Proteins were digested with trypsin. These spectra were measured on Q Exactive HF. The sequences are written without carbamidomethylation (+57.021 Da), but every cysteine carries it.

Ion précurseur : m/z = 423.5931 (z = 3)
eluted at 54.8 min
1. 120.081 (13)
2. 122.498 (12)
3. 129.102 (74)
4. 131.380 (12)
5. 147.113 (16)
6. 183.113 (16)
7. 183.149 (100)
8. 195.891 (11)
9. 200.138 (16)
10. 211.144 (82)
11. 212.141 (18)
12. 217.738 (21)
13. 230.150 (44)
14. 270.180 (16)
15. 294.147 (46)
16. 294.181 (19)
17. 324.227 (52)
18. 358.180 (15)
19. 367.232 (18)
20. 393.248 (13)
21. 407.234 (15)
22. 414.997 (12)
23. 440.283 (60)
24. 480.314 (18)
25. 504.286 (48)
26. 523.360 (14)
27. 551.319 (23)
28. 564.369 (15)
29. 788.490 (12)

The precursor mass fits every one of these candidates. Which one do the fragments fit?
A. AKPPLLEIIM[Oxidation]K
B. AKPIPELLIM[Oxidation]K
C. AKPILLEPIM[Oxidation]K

Choose C, AKPILLEPIM[Oxidation]K. For the b and y ions, the match counts are 4 for A, 4 for B and 6 for C.

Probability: 99%
Marked peaks: 129.102 (y1-H2O); 147.113 (y1); 183.113 (b2-NH3); 200.138 (b2); 230.150 (y2-CH4SO); 294.147 (y2); 324.227 (int PIL); 358.180 (int PIM[Oxidation]); 393.248 (b4-NH3); 407.234 (y3); 440.283 (y4-CH4SO); 504.286 (y4); 523.360 (b5)